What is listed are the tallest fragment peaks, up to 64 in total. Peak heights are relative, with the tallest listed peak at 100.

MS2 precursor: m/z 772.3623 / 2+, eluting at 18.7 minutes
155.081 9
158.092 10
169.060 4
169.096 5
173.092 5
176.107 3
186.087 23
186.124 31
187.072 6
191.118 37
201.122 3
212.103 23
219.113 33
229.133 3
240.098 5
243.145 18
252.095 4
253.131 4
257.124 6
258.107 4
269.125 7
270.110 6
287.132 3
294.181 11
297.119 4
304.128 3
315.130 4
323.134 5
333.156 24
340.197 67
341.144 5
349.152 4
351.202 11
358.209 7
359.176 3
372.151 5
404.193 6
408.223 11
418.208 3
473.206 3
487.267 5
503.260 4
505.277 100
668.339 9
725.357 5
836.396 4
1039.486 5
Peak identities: 294.181 -> y2 | 351.202 -> y3 | 408.223 -> y4 | 505.277 -> y5 | 668.339 -> y6 | 725.357 -> y7 | 1039.486 -> y10 | 219.113 -> b2 | 333.156 -> b3 | 404.193 -> b4 | 836.396 -> y8-17 | 191.118 -> a2 | 155.081 -> internal PG | 158.092 -> internal AN-28 | 169.060 -> internal GE-18 | 173.092 -> internal AT | 186.087 -> internal AN | 186.124 -> internal GK | 187.072 -> internal GE | 212.103 -> internal PGG | 240.098 -> internal EQ-18 | 243.145 -> internal GGK | 257.124 -> internal ANA | 258.107 -> internal EQ | 269.125 -> internal NAT-18 | 287.132 -> internal NAT | 297.119 -> internal GEQ-18 | 315.130 -> internal GEQ | 340.197 -> internal PGGK | 349.152 -> internal QGY | 372.151 -> internal GEQG
Putative peptide: FANATGEQGYPGGKF - confident
Mods: none
Formula: C70H98N18O22
Monoisotopic mass: 1542.7103 Da
Precursor error: -0.2 ppm
Protein: Chlorophyll a-b binding protein, chloroplastic (11430346, G7INT9)
Observed mass: 1542.710 Da
Order not shown by the fragments: F1-A2, G6-Q8, K14-F15

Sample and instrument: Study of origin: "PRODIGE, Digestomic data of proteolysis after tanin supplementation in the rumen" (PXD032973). The sample is from Medicago x varia. The analysis was done without digesting the sample with a protease.